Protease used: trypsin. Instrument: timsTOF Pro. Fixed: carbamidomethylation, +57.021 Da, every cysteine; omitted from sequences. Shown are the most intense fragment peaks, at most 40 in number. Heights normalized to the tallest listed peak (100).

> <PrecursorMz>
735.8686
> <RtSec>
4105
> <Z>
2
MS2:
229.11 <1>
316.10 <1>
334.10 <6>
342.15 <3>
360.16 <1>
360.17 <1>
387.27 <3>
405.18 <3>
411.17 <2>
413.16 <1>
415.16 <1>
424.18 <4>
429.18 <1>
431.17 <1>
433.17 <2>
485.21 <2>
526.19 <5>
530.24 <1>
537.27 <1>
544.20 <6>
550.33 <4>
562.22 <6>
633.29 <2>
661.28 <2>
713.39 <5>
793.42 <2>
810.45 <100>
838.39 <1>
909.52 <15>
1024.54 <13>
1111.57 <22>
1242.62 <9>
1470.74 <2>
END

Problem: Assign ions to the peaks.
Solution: 387.27 y3 +IVR, 550.33 y4 +Y, 713.39 y5 +Y, 810.45 y6 +P, 909.52 y7 +V, 1024.54 y8 +D, 1111.57 y9 +S, 1242.62 y10 +M, 229.11 b2 +EV, 360.16 b3 +M, 562.22 b5 +SD, 661.28 b6 +V, 793.42 y6-NH3, 342.15 b3-H2O, 429.18 b4-H2O, 544.20 b5-H2O, 316.10 internal MSD-H2O, 334.10 internal MSD, 424.18 internal PYY, 433.17 internal VMSD, 537.27 internal PYYI

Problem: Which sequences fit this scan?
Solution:
1) EVMSDVPYYIVR (prob. 99%)

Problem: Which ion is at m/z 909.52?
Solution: Assignment for m/z 909.52: y7, i.e. the last 7 residues (VPYYIVR), charge 1+.